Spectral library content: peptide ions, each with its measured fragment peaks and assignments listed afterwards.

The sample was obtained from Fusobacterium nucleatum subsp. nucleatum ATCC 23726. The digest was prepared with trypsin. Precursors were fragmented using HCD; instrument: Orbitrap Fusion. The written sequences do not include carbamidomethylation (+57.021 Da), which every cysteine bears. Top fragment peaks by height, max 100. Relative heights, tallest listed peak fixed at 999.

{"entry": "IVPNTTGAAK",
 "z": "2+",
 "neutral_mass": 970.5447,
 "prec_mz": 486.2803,
 "ms2": [[101.0711, 41, "GA-CO internal"], [110.0715, 38], [115.0868, 43], [129.0661, 28, "GA internal"], [129.1025, 466, "y1-H2O"], [130.0865, 131, "y1-NH3"], [131.0818, 34, "TG-CO internal"], [136.0759, 110], [141.1024, 37], [147.1130, 274, "y1"], [155.0818, 54], [159.0768, 60, "TG internal"], [167.0818, 82], [169.0975, 45], [169.1338, 32, "VP-CO internal"], [173.4564, 37], [175.1193, 103], [183.0767, 28], [183.1496, 144], [184.1084, 79, "PN-CO internal"], [185.1652, 999, "a2"], [186.1239, 31], [195.0769, 26], [197.1290, 36, "VP internal"], [200.1398, 44, "y2-H2O"], [211.1445, 47], [212.1034, 335, "PN internal"], [213.1602, 197, "b2"], [216.0984, 34, "NT internal"], [218.1504, 171, "y2"], [226.1556, 116], [230.1140, 66, "TGA internal"], [235.1446, 36], [242.1142, 28], [244.0935, 35], [244.1661, 196], [268.1664, 77], [275.1721, 184], [285.1564, 28], [289.1878, 72, "y3"], [295.1410, 75, "PNT-H2O internal"], [301.1513, 29, "TGAA internal"], [307.1442, 47], [311.1357, 31], [311.2088, 38], [313.1516, 193, "PNT internal"], [331.1620, 39, "TTGA internal"], [339.2037, 69], [341.1826, 31], [346.2093, 260, "y4"], [369.1793, 27], [370.1735, 31], [371.1989, 86, "y8-H2O++"], [371.6918, 197, "y8-NH3++"], [380.2044, 421, "y8++"], [384.1891, 43], [388.2563, 47], [396.1887, 42], [402.1997, 29], [409.2131, 29], [414.2000, 35, "PNTT internal"], [427.1944, 31], [430.2364, 98], [436.1832, 27], [445.2047, 34], [447.2573, 231, "y5"], [453.2108, 39], [454.1959, 30], [457.2162, 43], [469.2439, 63], [471.2211, 42, "PNTTG internal"], [497.2367, 33], [498.2328, 36], [499.2169, 26], [503.2589, 37], [506.2352, 37], [514.2628, 73], [519.2899, 169], [524.2473, 88], [525.2331, 73], [530.2950, 35, "y6-H2O"], [542.2587, 81, "PNTTGA internal"], [548.3054, 451, "y6"], [585.2792, 40], [585.2969, 38], [595.2851, 63], [596.2708, 61], [613.2955, 56], [631.3071, 35], [632.3025, 75], [634.3170, 333], [644.3376, 86, "y7-H2O"], [645.3229, 153, "y7-NH3"], [662.3484, 622, "y7"], [741.3915, 62, "y8-H2O"], [742.3824, 37], [759.4013, 759, "y8"], [762.4119, 107], [817.4185, 36], [859.4656, 29]]}
ID confidence: confident, 99%

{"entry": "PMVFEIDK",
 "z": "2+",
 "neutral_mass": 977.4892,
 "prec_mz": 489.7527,
 "ms2": [[102.0551, 36, "imm. E"], [104.0530, 15, "imm. M"], [110.0714, 14], [119.0493, 35], [120.0809, 141, "imm. F"], [129.1025, 147, "y1-H2O"], [130.0865, 85, "y1-NH3"], [136.0759, 999], [136.0805, 14], [143.1180, 20], [147.0443, 16], [147.1130, 175, "y1"], [153.1025, 194], [155.0818, 29], [158.1001, 13], [160.0959, 13], [171.1130, 14], [173.0923, 16], [173.4514, 42], [175.1193, 36], [183.0768, 18], [183.1129, 11], [183.1495, 17], [187.0717, 19], [197.1289, 16], [201.1060, 177, "a2"], [201.1237, 42], [203.1217, 50], [205.1175, 25], [209.0924, 13], [215.1395, 20], [217.0823, 14], [217.0974, 12], [219.1497, 49], [226.1190, 31], [229.1010, 126, "b2"], [229.1187, 73], [231.1166, 38], [233.1654, 51], [234.1243, 35], [242.1870, 16], [244.1298, 28, "y2-H2O"], [245.0772, 19], [245.1140, 11, "y2-NH3"], [247.1447, 69], [249.1240, 45], [249.1604, 80], [251.1032, 41], [251.1512, 11], [254.1181, 14], [260.1976, 89], [261.1576, 33], [262.1404, 118, "y2"], [271.1772, 12], [277.1190, 106], [277.1554, 37], [279.0983, 50], [299.1398, 175], [305.1828, 18], [327.1346, 21], [328.1697, 33, "b3"], [337.1628, 18], [340.1511, 11, "EID-H2O internal"], [358.1620, 13, "EID internal"], [358.2097, 16], [362.1720, 11], [370.2094, 11], [371.2126, 12], [375.2248, 68, "y3"], [376.1877, 80, "VFE internal"], [378.1858, 26, "MVF internal"], [390.2031, 15, "FEI internal"], [392.1827, 183], [423.2614, 67], [431.2628, 17], [458.3099, 35], [479.2342, 12], [484.2910, 17], [486.2570, 26, "y4-H2O"], [504.2678, 37, "y4"], [505.2295, 16, "FEID internal"], [505.2995, 21], [507.2288, 33, "MVFE internal"], [527.2512, 22], [538.2883, 55], [587.3524, 30], [589.3367, 14], [590.3384, 16], [604.2883, 11], [618.3815, 15], [651.3346, 47, "y5"], [651.3784, 33], [683.3849, 15], [698.3840, 12], [716.3951, 68], [719.4309, 25], [750.4048, 55, "y6"], [814.4357, 24], [863.4625, 45], [881.4452, 43, "y7"]]}
ID confidence: confident, 99%

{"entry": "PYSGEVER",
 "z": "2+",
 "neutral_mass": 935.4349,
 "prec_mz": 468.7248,
 "ms2": [[101.0710, 29], [102.0550, 105, "imm. E"], [110.0714, 57], [112.0869, 24, "imm. R-NH3"], [115.0867, 26], [116.0707, 24], [120.0808, 487], [129.1024, 502], [130.0863, 271], [136.0758, 328, "imm. Y"], [145.0973, 31], [147.1129, 286], [149.1583, 27], [149.1648, 31], [149.1717, 59], [149.1789, 43], [149.1853, 29], [157.1337, 32], [158.0926, 43, "y1-NH3"], [167.0817, 32], [167.0929, 24], [173.0923, 26], [173.4542, 45], [175.1191, 331, "y1"], [183.1130, 28], [183.1494, 92], [187.0717, 35], [195.0767, 54], [201.1237, 35], [202.0826, 47], [211.1445, 75], [218.1502, 72], [223.1081, 52], [223.1444, 147], [226.1187, 38], [228.1344, 24], [228.1709, 79], [229.1184, 56], [233.1289, 708, "a2"], [233.1652, 239], [239.1507, 71], [240.1347, 50], [240.1711, 45], [244.0934, 32], [244.1293, 33], [251.1030, 44], [253.0936, 63], [256.1772, 31], [258.1453, 139], [260.6481, 62], [261.1239, 101, "b2"], [261.1589, 39], [262.1403, 62], [269.1251, 70], [274.1039, 145, "SGE internal"], [274.1883, 23], [276.1559, 41], [282.2184, 24], [286.1403, 30, "GEV internal"], [287.1356, 65, "y2-NH3"], [300.6223, 30], [304.1619, 37, "y2"], [309.6273, 41], [316.0969, 29], [317.1906, 27], [331.1255, 26], [353.2552, 23], [357.2245, 27], [368.1938, 56], [372.1886, 33], [373.1724, 111, "SGEV internal"], [382.1365, 27], [385.2198, 99, "y3-H2O"], [386.2040, 49, "y3-NH3"], [390.1992, 62], [403.2307, 153, "y3"], [437.1673, 35, "YSGE internal"], [477.2310, 71], [520.2887, 115], [531.2565, 27], [532.2722, 35, "y4"], [548.2838, 314], [564.2633, 86], [589.2950, 172, "y5"], [633.3728, 250], [658.3159, 37, "y6-H2O"], [659.3038, 30, "y6-NH3"], [660.3820, 25], [661.2809, 61], [661.3679, 137], [676.3268, 999, "y6"], [678.3088, 152], [686.3195, 51], [762.4152, 137], [790.4106, 109], [791.3977, 51], [808.4241, 33], [821.3812, 73, "y7-H2O"], [822.3705, 31, "y7-NH3"], [839.3903, 655, "y7"]]}
ID confidence: confident, 99%